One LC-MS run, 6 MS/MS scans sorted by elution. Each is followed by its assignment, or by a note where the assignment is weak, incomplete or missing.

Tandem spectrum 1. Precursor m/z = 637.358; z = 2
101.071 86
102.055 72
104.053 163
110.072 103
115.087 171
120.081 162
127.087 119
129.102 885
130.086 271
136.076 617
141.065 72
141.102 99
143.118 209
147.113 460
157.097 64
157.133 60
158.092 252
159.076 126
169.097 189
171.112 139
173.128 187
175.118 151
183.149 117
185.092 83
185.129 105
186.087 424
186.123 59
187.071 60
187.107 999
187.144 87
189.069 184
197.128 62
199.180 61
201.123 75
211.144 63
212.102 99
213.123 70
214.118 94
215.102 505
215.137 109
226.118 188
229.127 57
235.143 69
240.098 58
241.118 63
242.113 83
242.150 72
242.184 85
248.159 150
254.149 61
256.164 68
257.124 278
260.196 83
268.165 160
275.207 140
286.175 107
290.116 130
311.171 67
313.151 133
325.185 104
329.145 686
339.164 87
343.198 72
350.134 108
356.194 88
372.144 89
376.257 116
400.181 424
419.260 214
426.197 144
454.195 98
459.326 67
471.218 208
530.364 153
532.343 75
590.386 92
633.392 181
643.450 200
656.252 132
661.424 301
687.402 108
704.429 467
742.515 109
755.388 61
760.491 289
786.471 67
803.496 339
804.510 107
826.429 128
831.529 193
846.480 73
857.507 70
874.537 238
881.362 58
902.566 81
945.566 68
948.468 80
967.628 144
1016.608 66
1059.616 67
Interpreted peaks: y1-18 (129.102), y1-17 (130.086), y1 (147.113), a2 (187.107), b2 (215.102), internal AAV (242.150), y2 (248.159), internal NAA (257.124), internal ATI-18 (268.165), internal ATI (286.175), b3 (329.145), internal AVAT (343.198), internal VNAA (356.194), b4 (400.181), y3 (419.260), b5-17 (454.195), b5 (471.218), y4 (532.343), y5 (633.392), y6-17 (687.402), y6 (704.429), y7-17 (786.471), y7 (803.496), y8-17 (857.507), y8 (874.537), y9 (945.566), y10 (1059.616)
Best candidate: DVNAAVATIK[Carbamyl]TK - 0.90

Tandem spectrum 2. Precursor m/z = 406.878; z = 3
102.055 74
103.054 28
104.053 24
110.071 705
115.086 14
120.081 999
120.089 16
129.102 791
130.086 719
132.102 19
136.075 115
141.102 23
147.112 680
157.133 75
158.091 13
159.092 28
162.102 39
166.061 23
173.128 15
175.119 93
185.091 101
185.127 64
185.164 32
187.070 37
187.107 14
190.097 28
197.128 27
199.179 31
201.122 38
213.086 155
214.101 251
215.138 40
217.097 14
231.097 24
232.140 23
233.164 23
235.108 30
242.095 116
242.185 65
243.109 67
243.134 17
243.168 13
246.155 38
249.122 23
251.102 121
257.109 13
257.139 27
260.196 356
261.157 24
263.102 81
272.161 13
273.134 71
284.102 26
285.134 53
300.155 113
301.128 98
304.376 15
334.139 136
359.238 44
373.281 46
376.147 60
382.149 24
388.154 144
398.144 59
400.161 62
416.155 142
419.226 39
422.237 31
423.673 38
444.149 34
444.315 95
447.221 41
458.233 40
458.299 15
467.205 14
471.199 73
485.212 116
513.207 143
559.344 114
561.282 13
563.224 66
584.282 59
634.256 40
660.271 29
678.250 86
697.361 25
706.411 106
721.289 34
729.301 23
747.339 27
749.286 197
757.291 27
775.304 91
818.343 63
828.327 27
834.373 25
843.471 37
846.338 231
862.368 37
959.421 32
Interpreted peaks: immonium H (110.071), immonium F (120.081), y1-18 (129.102), y1-17 (130.086), immonium Y (136.075), y1 (147.112), internal AI-28 (157.133), a2 (185.091), internal AI (185.127), internal DA (187.070), b2 (213.086), internal FD-28 (235.108), y2-18 (242.185), y2-17 (243.168), b4^2+ (257.109), internal HF-28 (257.139), y2 (260.196), internal FD (263.102), internal YH-28 (273.134), internal HF (285.134), internal DAI (300.155), internal YH (301.128), internal FDA (334.139), y3 (373.281), b3 (376.147), b6^2+ (388.154), internal HFD (400.161), internal DYH (416.155), y7^2+ (422.237), b7^2+ (423.673), y4 (444.315), internal FDAI (447.221), internal HFDA (471.199), a4 (485.212), b4 (513.207), y5 (559.344), y9^2+ (561.282), internal DYHF (563.224), b5 (660.271), y6 (706.411), b6-18 (757.291), b6 (775.304), a7 (818.343), b7-18 (828.327), y7 (843.471), b7 (846.338), b8 (959.421)
Best candidate: PDYHFDAILK - 0.99

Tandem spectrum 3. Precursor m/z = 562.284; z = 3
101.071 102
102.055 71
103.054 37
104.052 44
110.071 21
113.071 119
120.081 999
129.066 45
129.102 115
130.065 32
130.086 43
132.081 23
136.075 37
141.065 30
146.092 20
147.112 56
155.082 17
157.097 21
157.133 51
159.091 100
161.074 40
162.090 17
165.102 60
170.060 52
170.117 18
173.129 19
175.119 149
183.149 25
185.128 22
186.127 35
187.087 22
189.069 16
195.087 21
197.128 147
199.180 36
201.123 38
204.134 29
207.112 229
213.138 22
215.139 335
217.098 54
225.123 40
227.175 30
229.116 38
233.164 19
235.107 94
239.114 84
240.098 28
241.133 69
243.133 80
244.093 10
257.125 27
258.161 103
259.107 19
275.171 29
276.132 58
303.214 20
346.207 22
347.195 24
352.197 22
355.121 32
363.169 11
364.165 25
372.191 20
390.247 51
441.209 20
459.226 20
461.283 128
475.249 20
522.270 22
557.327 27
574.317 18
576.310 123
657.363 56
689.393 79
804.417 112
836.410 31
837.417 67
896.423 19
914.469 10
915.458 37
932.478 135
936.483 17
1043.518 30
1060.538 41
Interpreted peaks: immonium Q (101.071), a1 (102.055), immonium F (120.081), y1 (175.119), internal DL-28 (201.123), internal FS-28 (207.112), a2 (215.139), internal FS-18 (217.098), b2-18 (225.123), internal DL (229.116), internal FS (235.107), b2 (243.133), internal QD (244.093), internal QQ (257.125), internal FQ (276.132), y2 (303.214), internal SFQ (363.169), b3-18 (372.191), y3 (390.247), b4-18 (459.226), y4 (461.283), y5 (576.310), y6 (689.393), y7 (804.417), y8-18 (914.469), y8-17 (915.458), y8 (932.478), y9-17 (1043.518), y9 (1060.538)
Best candidate: ELFSFQQDLDASKR with an M+1 precursor - 0.99

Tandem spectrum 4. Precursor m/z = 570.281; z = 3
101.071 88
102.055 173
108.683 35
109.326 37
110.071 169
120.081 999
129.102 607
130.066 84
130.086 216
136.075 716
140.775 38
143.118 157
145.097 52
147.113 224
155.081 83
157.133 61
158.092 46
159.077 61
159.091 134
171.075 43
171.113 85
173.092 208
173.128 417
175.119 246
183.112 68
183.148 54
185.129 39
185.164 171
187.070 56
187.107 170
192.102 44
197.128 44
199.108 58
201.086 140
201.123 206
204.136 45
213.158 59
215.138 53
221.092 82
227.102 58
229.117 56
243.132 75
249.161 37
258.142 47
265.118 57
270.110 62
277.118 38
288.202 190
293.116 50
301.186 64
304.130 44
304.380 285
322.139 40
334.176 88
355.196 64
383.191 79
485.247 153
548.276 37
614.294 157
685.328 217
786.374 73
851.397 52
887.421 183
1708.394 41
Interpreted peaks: a1 (102.055), immonium F (120.081), immonium Y (136.075), y1-17 (158.092), internal AS (159.077), a2 (173.092), internal SI-28 (173.128), y1 (175.119), internal SI-18 (183.112), b2 (201.086), internal SI (201.123), y3^2+ (243.132), internal TGV (258.142), internal YT (265.118), b3-18 (270.110), internal YTG-18 (304.130), internal YTG (322.139), b4-18 (383.191), y3 (485.247), y4 (614.294), y5 (685.328), y6 (786.374), y7 (887.421)
Best candidate: EASIYTGVTTAEYFR with an M+1 precursor - 0.99

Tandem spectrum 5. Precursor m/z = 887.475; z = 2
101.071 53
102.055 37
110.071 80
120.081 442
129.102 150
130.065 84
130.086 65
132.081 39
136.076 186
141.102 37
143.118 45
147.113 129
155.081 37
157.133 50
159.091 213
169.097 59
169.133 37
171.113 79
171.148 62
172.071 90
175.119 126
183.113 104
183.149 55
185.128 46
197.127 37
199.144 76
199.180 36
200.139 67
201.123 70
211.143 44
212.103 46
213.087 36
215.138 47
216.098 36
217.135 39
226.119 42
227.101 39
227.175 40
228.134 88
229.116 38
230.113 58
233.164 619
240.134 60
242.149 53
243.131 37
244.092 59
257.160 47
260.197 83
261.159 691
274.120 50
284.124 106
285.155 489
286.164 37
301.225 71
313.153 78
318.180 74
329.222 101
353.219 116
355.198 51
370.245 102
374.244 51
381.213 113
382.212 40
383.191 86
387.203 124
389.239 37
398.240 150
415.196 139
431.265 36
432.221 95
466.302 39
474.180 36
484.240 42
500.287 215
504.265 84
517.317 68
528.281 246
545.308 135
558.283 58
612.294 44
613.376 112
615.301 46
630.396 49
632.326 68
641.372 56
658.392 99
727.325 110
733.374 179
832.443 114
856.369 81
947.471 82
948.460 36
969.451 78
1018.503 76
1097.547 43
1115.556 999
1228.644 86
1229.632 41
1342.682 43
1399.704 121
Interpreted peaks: immonium Q (101.071), immonium E (102.055), immonium F (120.081), y1-18 (129.102), y1-17 (130.086), internal PA-28 (141.102), internal IG-28 (143.118), y1 (147.113), internal PA (169.097), internal IG (171.113), internal GN (172.071), internal VT-18 (183.113), internal LP-28 (183.149), internal NL-28 (200.139), internal VT (201.123), internal LP (211.143), internal TQ-18 (212.103), internal QD-28 (216.098), internal NL (228.134), internal TQ (230.113), a2 (233.164), internal QD (244.092), y2 (260.197), b2 (261.159), internal PAD (284.124), internal IGN (285.155), internal FIG (318.180), b3 (374.244), internal PADV (383.191), y3 (389.239), internal IGNL (398.240), b4 (431.265), internal FIGN (432.221), internal TQDE (474.180), internal PADVT (484.240), y4 (504.265), b5-17 (528.281), b5 (545.308), y10^2+ (558.283), internal PADVTQ (612.294), y5-17 (615.301), a6 (630.396), y5 (632.326), b6 (658.392), y6 (733.374), y7 (832.443), y8 (947.471), y9 (1018.503), y10-18 (1097.547), y10 (1115.556), y11 (1228.644), y12 (1342.682), y13 (1399.704)
Best candidate: LFIGNLPADVTQDELK with an M+1 precursor - 0.99

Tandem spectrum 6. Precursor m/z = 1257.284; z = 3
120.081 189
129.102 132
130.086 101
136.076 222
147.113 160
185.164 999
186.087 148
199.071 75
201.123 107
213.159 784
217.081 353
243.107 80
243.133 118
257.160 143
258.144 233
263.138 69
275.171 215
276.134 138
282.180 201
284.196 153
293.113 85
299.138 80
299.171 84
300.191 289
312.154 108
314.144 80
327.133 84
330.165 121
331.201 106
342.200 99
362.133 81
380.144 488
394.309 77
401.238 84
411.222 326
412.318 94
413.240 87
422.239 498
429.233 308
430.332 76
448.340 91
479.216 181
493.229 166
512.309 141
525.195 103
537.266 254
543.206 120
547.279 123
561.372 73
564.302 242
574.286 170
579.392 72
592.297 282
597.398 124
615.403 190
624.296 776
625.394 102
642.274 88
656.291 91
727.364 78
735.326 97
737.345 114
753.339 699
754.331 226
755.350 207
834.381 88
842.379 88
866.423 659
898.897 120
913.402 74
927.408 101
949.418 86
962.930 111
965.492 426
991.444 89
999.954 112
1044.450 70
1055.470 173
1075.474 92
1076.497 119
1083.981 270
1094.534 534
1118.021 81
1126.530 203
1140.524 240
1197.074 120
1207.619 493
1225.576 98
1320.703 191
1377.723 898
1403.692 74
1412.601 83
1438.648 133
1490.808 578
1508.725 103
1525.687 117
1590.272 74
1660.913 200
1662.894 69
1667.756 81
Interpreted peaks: immonium F (120.081), y1-18 (129.102), y1-17 (130.086), immonium Y (136.076), y1 (147.113), a2 (185.164), internal GAG (186.087), internal ES-18 (199.071), b2 (213.159), internal ES (217.081), internal LE (243.133), y2-18 (257.160), y2-17 (258.144), y2 (275.171), internal FQ (276.134), internal GII (284.196), internal EY (293.113), internal YY-28 (299.138), internal IES-18 (312.154), internal YY (327.133), internal IES (330.165), internal LEV (342.200), internal Q[Deamidated]GII (413.240), y3 (422.239), internal VIES (429.233), y4 (537.266), y5 (624.296), y6-18 (735.326), y6 (753.339), y7 (866.423), y8 (965.492), y9 (1094.534), y10 (1207.619), y11 (1320.703), y12 (1377.723), y13 (1490.808), y15 (1660.913)
Best candidate: VLTEYYASDKEHSAAEGAGQ[Deamidated]GIIGLLEVIESDFQK with an M+1 precursor - 0.50 or VLTEYYASDKEHSAAEGAGQGIIGLLEVIESDFQK with an M+2 precursor - 0.40

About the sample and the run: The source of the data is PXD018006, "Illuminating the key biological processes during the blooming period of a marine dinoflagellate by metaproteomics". In terms of species, the sample is from Prorocentrum donghaiense. Experimental condition: material: cells (field phytoplankton); setting: coastal sea, dinoflagellate bloom area; extract: tryptic peptides, high-pH reversed-phase fraction. Digestion enzyme: trypsin. Fragment spectra were generated by HCD and measured on Q Exactive HF.